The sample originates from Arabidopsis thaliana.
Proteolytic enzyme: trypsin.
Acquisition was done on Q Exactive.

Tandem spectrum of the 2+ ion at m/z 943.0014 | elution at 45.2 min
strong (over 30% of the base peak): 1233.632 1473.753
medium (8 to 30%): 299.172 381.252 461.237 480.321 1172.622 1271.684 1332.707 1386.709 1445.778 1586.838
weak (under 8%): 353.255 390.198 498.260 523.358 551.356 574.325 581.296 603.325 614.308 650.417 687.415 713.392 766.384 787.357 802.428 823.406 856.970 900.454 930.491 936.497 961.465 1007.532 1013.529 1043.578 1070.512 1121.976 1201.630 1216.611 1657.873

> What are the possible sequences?
NLALSDVELQDLIAGADK - 99%

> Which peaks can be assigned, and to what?
m/z 299.17: b3+
m/z 390.20: y4+
m/z 461.24: y5+
m/z 574.33: y6+
m/z 614.31: b6+
m/z 687.42: y7+
m/z 713.39: b7+
m/z 802.43: y8+
m/z 930.49: y9+
m/z 1043.58: y10+
m/z 1172.62: y11+
m/z 1271.68: y12+
m/z 1386.71: y13+
m/z 1473.75: y14+
m/z 1586.84: y15+
m/z 1657.87: y16+

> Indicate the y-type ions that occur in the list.
y4, y5, y6, y7, y8, y9, y10, y11, y12, y13, y14, y15 and y16.

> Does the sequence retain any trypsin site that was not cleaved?
Zero missed sites.